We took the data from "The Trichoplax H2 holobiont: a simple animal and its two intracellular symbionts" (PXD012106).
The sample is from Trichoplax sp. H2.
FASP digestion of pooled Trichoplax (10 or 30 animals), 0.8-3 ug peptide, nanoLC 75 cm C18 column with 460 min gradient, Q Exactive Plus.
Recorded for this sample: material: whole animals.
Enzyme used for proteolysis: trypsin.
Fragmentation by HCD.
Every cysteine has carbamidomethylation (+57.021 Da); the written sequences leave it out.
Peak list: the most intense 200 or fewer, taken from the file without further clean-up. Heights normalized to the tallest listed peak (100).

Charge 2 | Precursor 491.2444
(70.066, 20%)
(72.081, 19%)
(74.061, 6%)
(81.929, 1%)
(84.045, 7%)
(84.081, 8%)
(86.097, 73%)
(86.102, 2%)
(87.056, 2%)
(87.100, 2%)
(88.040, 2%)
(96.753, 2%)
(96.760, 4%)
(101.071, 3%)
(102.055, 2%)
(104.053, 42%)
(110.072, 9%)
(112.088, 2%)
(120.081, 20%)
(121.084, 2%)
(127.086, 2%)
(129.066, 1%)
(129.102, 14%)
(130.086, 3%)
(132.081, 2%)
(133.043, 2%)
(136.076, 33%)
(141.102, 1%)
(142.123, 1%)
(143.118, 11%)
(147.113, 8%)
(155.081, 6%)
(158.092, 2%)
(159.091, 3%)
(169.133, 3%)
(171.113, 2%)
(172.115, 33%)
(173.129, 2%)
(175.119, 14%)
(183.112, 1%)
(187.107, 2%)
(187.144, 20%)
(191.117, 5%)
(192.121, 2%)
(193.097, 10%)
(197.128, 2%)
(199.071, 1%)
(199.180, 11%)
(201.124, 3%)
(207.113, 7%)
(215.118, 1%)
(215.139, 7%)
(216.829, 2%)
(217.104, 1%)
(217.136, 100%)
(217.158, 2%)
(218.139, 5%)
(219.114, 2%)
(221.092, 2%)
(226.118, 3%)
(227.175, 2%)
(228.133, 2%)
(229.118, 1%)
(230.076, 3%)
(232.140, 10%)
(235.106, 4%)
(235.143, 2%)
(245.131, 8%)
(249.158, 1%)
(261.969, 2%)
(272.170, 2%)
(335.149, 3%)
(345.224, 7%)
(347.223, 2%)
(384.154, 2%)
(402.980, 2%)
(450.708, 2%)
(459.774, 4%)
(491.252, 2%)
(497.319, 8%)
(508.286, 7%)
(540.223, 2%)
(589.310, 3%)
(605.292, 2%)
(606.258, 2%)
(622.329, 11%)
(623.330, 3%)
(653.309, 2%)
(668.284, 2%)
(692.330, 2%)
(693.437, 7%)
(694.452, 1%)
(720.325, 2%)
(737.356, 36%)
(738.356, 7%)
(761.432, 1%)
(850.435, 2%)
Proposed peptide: MIDNYLGR [confident, 99%]
Formula: C42H68N12O13S | Monoisotopic mass: 980.4750 Da | Precursor mass error: -0.7 ppm | Explained intensity: 54% | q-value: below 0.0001 | Protein: Aminopeptidase (TRIADDRAFT_63531, B3RHX6) | Precursor neutral mass: 980.474 Da | Residues whose order the peaks leave open: none
Fragment assignments:
| m/z | ion |
|---|---|
| 175.12 | y(1) |
| 232.14 | y(2) |
| 345.22 | y(3) |
| 508.29 | y(4) |
| 622.33 | y(5) |
| 737.36 | y(6) |
| 850.44 | y(7) |
| 245.13 | b(2) |
| 158.09 | y(1)-NH3 |
| 720.33 | y(6)-NH3 |
| 217.14 | a(2) |
| 143.12 | int LG-CO |
| 171.11 | int LG |
| 201.12 | int ID-CO |
| 229.12 | int ID |
| 230.08 | int DN |
| 86.10 | Imm-L/I |
| 87.06 | Imm-N |
| 88.04 | Imm-D |
| 104.05 | Imm-M |
| 112.09 | Imm-R-NH3 |
| 136.08 | Imm-Y |
| 87.10 | Imm-L/I isotope |
| 218.14 | a(2) isotope |
| 623.33 | y(5) isotope |
| 738.36 | y(6) isotope |